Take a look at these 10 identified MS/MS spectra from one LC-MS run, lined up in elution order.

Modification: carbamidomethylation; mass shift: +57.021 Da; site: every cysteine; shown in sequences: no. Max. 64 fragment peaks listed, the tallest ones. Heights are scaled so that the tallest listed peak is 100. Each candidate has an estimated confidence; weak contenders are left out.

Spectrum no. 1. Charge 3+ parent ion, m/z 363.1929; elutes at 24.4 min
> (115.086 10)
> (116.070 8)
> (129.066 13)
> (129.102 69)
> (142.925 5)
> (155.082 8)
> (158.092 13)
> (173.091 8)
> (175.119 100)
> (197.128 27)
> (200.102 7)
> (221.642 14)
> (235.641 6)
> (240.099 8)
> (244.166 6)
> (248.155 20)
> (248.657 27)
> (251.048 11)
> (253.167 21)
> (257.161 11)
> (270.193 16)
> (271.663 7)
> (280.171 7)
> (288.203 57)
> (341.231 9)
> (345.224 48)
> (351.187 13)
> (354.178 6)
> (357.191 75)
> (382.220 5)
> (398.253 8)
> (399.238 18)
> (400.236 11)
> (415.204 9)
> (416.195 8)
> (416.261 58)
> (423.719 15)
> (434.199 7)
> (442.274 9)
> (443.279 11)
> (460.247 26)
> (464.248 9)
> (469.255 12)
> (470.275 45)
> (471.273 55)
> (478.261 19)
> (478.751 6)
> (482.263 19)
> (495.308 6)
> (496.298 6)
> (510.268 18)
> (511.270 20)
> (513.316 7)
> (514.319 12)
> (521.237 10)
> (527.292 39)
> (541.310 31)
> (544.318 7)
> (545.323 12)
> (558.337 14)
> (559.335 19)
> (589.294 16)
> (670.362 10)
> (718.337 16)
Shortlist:
1. QLKEEDGLR [highly likely, 90%]
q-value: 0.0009
Order not fixed by the main ion series: Q1-L2
Labelled peaks: 175.119 [y1], 357.191 [prec-18^3], 288.203 [y2], 345.224 [y3], 460.247 [y4], 482.263 [b4-17], 589.294 [y5], 718.337 [y6], 423.719 [y7^2], 158.092 [y1-17], 415.204 [y7-17^2]
Looks chimeric with: LRAEAQQLR (3+, m/z 362.21): 270.193 [b2], 341.231 [b3], 416.261 [y3], 470.275 [b4], 541.310 [b5], 544.318 [y4]

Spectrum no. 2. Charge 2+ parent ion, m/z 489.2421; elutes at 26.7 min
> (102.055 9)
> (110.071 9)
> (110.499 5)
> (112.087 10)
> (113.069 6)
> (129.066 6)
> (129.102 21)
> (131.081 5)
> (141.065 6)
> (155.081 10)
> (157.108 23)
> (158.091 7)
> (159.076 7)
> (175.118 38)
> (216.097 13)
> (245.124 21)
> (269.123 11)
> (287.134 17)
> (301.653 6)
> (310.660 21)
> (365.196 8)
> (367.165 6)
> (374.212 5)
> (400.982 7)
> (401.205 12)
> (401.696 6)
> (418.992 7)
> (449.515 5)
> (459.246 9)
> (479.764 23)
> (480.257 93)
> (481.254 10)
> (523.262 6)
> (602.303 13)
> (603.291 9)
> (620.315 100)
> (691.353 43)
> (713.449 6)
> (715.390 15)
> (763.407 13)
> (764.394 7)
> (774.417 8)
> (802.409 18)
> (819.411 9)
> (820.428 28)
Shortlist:
1. ASQAPSNFR [almost certain, 99%]
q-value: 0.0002
Order not fixed by the main ion series: A1-S2, S6-F8
Labelled peaks: 620.315 [y5], 691.353 [y6], 175.118 [y1], 157.108 [y1-18], 310.660 [y5^2], 287.134 [b3], 602.303 [y5-18], 216.097 [int(SQ)], 401.205 [y7-18^2], 269.123 [b3-18], 112.087 [imm(R-17)], 819.411 [y7], 603.291 [y5-17], 159.076 [b2], 158.091 [y1-17], 141.065 [b2-18], 523.262 [y4], 401.696 [y7-17^2], 301.653 [y5-18^2], 131.081 [a2]

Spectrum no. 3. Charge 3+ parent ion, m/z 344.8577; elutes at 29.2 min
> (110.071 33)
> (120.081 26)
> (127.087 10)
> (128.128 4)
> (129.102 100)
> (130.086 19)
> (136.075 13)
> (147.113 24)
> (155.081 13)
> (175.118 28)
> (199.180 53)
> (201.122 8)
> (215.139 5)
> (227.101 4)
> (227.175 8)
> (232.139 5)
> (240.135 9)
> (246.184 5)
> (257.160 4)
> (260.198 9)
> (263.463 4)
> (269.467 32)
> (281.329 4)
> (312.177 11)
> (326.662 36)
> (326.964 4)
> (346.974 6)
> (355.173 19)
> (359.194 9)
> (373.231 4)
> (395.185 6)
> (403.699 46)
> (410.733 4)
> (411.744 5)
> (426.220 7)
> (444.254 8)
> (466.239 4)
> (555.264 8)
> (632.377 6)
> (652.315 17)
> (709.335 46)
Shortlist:
1. LLPGPENHR [almost certain, 99%]
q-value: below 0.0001
Order not fixed by the main ion series: none
Labelled peaks: 199.180 [a2], 403.699 [y7^2], 709.335 [y6], 326.662 [y5^2], 110.071 [imm(H)], 269.467 [y7^3], 175.118 [y1], 355.173 [y6^2], 652.315 [y5], 155.081 [int(PG)], 312.177 [y2], 127.087 [int(PG-28)], 555.264 [y4], 227.175 [b2], 426.220 [y3], 395.185 [y7-17^2], 227.101 [int(PE)]

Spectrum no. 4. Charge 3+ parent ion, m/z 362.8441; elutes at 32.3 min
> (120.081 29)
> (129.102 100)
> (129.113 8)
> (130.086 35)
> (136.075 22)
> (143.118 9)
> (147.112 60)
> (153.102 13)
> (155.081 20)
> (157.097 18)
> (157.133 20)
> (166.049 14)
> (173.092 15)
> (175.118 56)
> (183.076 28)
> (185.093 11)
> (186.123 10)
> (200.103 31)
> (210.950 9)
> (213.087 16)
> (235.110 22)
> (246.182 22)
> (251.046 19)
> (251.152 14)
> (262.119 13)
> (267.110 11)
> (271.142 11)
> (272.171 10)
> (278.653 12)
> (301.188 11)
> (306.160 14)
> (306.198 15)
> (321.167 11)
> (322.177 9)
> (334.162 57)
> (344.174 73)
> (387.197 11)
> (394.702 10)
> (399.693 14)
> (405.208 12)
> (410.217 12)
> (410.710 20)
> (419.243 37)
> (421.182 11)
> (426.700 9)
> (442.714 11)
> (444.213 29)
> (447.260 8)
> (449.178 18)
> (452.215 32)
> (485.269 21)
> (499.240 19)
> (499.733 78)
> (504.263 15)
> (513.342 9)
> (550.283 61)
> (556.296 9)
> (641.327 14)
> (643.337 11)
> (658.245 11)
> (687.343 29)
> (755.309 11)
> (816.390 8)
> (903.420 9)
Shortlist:
1. AQAEHMLMR [almost certain, 99%]
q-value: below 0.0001
Order not fixed by the main ion series: A1-Q2
Labelled peaks: 499.733 [y8-17^2], 344.174 [y5^2], 550.283 [y4], 175.118 [y1], 419.243 [y3], 200.103 [b2], 444.213 [y7^2], 687.343 [y5], 183.076 [b2-17], 499.240 [y8-18^2], 399.693 [y6-18^2], 306.160 [y2], 271.142 [b3], 816.390 [y6], 129.113 [imm(R)]

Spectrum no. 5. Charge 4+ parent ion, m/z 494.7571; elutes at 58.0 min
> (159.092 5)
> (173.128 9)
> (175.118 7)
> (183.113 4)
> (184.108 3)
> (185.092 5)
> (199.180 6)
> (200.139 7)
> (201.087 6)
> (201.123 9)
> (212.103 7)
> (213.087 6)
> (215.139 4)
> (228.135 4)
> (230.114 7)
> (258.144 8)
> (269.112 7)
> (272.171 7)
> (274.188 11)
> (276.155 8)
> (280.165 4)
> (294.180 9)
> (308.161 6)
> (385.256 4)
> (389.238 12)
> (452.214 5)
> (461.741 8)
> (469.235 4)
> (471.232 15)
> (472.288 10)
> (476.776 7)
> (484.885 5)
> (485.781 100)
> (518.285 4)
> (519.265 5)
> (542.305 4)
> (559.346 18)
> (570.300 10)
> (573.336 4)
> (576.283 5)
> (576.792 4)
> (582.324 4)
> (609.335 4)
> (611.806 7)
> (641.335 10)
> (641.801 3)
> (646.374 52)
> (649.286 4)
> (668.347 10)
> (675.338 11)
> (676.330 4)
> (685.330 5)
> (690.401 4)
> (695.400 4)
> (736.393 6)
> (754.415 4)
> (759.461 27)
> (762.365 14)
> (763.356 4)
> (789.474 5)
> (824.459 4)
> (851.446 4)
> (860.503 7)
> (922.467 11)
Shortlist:
1. RGEQVALANWQNHPSLR [almost certain, 99%]
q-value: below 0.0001
Order not fixed by the main ion series: R1-Q4, Q11-N12, P14-L16
Labelled peaks: 471.232 [b4], 922.467 [b9-17], 675.338 [b12-18^2], 570.300 [b5], 472.288 [y4], 641.335 [b6], 668.347 [y11^2], 461.741 [b9-17^2], 175.118 [y1], 611.806 [y10^2], 159.092 [imm(W)], 576.283 [y9^2], 519.265 [y8^2], 542.305 [a5], 851.446 [y7], 754.415 [b7], 609.335 [y5], 228.135 [y4-17^2]
Looks chimeric with: QTISGILEK (2+, m/z 494.79): 230.114 [b2], 276.155 [y2], 389.238 [y3], 559.346 [y5], 646.374 [y6], 759.461 [y7], 860.503 [y8]

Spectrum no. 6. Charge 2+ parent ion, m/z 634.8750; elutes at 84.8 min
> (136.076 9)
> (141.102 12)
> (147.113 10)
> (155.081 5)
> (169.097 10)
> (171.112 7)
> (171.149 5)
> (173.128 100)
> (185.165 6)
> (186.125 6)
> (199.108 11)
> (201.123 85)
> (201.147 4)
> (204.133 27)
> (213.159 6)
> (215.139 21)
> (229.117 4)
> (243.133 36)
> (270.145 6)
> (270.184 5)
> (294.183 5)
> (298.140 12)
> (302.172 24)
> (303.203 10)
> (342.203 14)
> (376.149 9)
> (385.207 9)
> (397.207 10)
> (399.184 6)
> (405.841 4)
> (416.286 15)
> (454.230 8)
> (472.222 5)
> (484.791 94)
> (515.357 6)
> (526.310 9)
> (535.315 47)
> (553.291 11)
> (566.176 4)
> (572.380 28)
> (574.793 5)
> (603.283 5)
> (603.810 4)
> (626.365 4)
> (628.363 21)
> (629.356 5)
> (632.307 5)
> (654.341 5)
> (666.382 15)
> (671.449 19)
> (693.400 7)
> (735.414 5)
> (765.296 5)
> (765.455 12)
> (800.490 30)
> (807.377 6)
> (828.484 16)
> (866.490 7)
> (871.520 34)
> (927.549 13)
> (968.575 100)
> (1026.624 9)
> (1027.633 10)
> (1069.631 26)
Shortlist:
1. LEVVTVPSLSPK [highly likely, 90%]
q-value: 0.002
Order not fixed by the main ion series: L1-E2, T5-V6, P7-P11
Labelled peaks: 243.133 [b2], 215.139 [a2], 628.363 [y6], 828.484 [y8], 342.203 [b3], 927.549 [y9], 1027.633 [y10 M+1], 147.113 [y1], 1026.624 [y10], 626.365 [prec-17^2]

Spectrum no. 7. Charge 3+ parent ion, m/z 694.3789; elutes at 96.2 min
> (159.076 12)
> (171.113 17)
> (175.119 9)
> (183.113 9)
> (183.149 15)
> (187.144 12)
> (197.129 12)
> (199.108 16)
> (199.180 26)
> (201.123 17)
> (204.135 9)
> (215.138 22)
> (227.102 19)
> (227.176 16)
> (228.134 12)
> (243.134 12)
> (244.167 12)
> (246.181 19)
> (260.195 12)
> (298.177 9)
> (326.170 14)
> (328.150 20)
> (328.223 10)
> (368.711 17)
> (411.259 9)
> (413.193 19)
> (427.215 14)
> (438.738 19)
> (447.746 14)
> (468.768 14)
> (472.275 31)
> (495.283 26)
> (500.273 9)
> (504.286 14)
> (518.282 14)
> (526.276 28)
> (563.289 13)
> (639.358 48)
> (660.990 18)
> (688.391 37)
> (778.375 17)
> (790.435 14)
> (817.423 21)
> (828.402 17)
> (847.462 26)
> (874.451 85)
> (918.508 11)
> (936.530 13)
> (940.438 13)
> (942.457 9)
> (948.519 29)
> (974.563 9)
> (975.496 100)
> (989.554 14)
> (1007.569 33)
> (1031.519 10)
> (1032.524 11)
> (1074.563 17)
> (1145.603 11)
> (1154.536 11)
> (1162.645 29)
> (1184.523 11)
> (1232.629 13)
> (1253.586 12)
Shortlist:
1. FQHIIPISAVTGEGIEELK [almost certain, 99%]
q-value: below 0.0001
Order not fixed by the main ion series: F1-H3, G14-I15, L18-K19
Labelled peaks: 975.496 [y9], 874.451 [y8], 639.358 [b5], 688.391 [y6], 1007.569 [b9], 526.276 [b4], 199.180 [int(II-28)], 495.283 [b9-18^2], 215.138 [int(IE-28)], 817.423 [y7], 413.193 [b3], 1074.563 [y10], 171.113 [int(AV)], 201.123 [int(IS)], 368.711 [b6^2], 227.176 [int(II)], 468.768 [b8^2], 518.282 [y4], 504.286 [b9^2], 989.554 [b9-18], 936.530 [b8], 1232.629 [y12], 260.195 [y2], 243.134 [int(IE)], 159.076 [int(SA)], 918.508 [b8-18], 1145.603 [y11], 298.177 [int(PIS)], 411.259 [int(IPIS)], 183.113 [int(IS-18)], 500.273 [y4-18]

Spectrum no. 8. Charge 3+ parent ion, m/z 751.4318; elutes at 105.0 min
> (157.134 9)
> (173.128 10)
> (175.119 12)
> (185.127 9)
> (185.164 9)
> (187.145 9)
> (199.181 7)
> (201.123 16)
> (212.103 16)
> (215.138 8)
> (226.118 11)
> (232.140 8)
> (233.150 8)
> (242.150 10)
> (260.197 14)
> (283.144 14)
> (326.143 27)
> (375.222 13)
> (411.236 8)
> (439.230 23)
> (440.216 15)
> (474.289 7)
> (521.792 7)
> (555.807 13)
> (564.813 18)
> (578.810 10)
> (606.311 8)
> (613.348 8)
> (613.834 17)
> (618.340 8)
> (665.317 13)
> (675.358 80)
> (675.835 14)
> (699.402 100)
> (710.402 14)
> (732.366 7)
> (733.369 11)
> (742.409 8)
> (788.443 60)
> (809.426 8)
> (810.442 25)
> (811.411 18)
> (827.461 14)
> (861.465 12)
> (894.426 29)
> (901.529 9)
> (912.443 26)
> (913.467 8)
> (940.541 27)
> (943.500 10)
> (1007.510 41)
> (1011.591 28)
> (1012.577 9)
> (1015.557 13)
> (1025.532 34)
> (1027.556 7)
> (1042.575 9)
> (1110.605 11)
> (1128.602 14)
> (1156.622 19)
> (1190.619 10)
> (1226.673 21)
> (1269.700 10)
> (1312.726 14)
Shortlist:
1. VLKIEEISDTLALQPQVDLK [highly likely, 90%]
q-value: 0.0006
Order not fixed by the main ion series: V1-D9, P15-Q16, L19-K20
Labelled peaks: 699.402 [y6], 1011.591 [y9], 940.541 [y8], 810.442 [y7-17], 564.813 [b10^2], 440.216 [int(PQVD)], 260.197 [y2], 827.461 [y7], 1128.602 [b10], 1312.726 [b12], 555.807 [b10-18^2], 375.222 [y3], 1110.605 [b10-18], 185.164 [a2], 474.289 [y4], 1027.556 [b9]

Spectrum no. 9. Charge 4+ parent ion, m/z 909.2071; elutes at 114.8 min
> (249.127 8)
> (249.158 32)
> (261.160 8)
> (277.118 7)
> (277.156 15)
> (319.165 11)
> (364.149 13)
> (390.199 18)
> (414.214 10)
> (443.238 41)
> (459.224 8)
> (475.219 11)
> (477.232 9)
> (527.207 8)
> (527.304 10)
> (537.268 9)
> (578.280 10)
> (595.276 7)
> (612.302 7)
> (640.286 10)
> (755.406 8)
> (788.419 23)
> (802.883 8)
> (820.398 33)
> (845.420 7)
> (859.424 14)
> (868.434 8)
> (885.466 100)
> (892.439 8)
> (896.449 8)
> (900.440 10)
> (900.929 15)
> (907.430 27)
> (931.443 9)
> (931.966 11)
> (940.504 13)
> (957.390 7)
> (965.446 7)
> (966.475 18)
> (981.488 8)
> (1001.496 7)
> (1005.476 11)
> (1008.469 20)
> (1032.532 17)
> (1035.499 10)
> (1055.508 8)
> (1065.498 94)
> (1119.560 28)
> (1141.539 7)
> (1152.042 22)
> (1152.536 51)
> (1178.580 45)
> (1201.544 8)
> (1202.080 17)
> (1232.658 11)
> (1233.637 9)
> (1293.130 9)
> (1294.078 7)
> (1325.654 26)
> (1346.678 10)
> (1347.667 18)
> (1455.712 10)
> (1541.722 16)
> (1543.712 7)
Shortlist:
1. YLHLLDGKENYPCLVDAEGDVISFPPITNSEK [highly likely, 90%]
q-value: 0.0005
Order not fixed by the main ion series: Y1-L2, L5-D6, G7-Y11, P12-A17, E18-D20, P26-I27, N29-K32
Labelled peaks: 885.466 [y8], 1152.536 [b20^2 M+1], 443.238 [y8^2], 249.158 [a2], 1119.560 [y10], 788.419 [y7], 1152.042 [b20^2], 1032.532 [y9], 900.929 [y17-18^2], 277.156 [b2], 1232.658 [y11], 414.214 [b3], 1346.678 [b11], 578.280 [y5], 527.304 [b4], 477.232 [y4], 1293.130 [b23-17^2], 459.224 [y4-18], 868.434 [y8-17], 755.406 [b6], 1001.496 [b17^2]
Looks chimeric with: LYSEFLGTSPWFAGDK (2+, m/z 909.44): 319.165 [y3], 390.199 [y4], 537.268 [y5], 820.398 [y7], 907.430 [y8], 1065.498 [y10], 1325.654 [y12]

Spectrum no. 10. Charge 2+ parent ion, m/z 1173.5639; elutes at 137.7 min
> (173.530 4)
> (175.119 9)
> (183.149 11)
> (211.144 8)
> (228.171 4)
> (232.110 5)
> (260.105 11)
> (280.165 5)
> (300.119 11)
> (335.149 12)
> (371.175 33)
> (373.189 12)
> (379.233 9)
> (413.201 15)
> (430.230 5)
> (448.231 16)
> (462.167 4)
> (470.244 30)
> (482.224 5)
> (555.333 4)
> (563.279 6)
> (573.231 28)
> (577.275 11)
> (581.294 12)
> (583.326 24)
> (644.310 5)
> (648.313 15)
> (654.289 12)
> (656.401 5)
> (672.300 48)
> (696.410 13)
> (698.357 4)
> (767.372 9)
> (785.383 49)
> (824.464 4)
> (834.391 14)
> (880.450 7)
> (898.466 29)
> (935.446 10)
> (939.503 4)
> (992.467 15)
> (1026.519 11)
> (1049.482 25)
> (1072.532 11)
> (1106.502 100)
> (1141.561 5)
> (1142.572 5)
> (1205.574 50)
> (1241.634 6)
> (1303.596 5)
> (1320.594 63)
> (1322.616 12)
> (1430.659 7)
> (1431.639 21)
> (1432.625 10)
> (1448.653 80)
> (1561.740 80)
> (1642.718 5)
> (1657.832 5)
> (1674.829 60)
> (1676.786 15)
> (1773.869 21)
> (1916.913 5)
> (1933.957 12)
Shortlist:
1. SDPLCVLLQDVGGGTWAELCR [almost certain, 99%]
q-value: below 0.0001
Order not fixed by the main ion series: S1-D2
Labelled peaks: 1106.502 [y10], 1448.653 [y13], 1561.740 [y14], 1320.594 [y12], 1674.829 [y15], 1205.574 [y11], 785.383 [b7], 672.300 [b6], 371.175 [int(PLC)], 470.244 [int(PLCV)], 898.466 [b8], 573.231 [b5], 1049.482 [y9], 583.326 [int(PLCVL)], 1431.639 [y13-17], 1773.869 [y16], 448.231 [y3], 992.467 [y8], 648.313 [y5], 413.201 [b4], 834.391 [y6], 696.410 [int(PLCVLL)], 654.289 [b6-18], 335.149 [y2], 373.189 [int(LCV)], 1026.519 [b9], 577.275 [y4], 300.119 [b3], 183.149 [int(PL-28)], 1072.532 [y19^2], 260.105 [int(CV)], 935.446 [y7], 767.372 [b7-18], 175.119 [y1], 211.144 [int(PL)], 1430.659 [y13-18], 880.450 [b8-18], 644.310 [a6], 232.110 [int(CV-28)], 1142.572 [b10 M+1], 1141.561 [b10], 1916.913 [y17-17]

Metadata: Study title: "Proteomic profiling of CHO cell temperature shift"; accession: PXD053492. The sample comes from Cricetulus griseus. The study asks how lowering culture temperature changes the proteome of a monoclonal antibody-producing CHO-K1 cell line. Shake-flask cultures were grown at 37 °C, and after 48 h some flasks were shifted to 31 °C while the others stayed at 37 °C. Cells were sampled for label-free LC-MS/MS proteomics. Cells were lysed in RIPA buffer with sonication, then digested with trypsin by semi-automated SP3. Peptides were separated by nano C18 reversed-phase LC with a 150 min gradient and analysed by Orbitrap DDA (top 20 HCD) in positive mode. Sample conditions: strain: CHO-K1 (monoclonal antibody producing); material: cells; medium: SFM-II; treatment: 37 °C (no shift). The enzyme used for digestion was trypsin. Recorded with HCD fragmentation (instrument: Orbitrap Eclipse).